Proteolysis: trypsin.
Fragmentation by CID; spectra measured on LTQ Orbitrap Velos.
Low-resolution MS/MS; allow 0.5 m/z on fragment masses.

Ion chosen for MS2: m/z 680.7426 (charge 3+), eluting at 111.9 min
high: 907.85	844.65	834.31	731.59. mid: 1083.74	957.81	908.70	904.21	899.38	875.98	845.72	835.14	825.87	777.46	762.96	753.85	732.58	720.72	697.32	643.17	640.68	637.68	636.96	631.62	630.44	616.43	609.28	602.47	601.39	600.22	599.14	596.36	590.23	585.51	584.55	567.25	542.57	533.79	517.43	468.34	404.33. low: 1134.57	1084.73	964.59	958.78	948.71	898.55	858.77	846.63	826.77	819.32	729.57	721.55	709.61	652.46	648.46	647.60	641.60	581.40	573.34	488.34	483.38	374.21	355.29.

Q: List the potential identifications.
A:
#1 ILM(ox)NLKPEQILTLLGLSK (prob. 0.99)

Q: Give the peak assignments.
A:
y4: 404.33
y5: 517.43
y6: 630.44
y7: 731.59
y8: 844.65
y9: 957.81
y13^2: 720.72
y15^2: 834.31
y16^2: 907.85
y17^3: 643.17
b3: 374.21
b4: 488.34
b5: 601.39
b6: 729.57
b9: 1083.74
b9^2: 542.57
b14^2: 819.32
b16^2: 904.21
b10^2 or y11-H2O^2: 599.14
b5 13C: 602.47
y7 13C: 732.58
y8 13C: 845.72
y9 13C: 958.78
b9 13C: 1084.73

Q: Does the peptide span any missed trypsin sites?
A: No site was missed.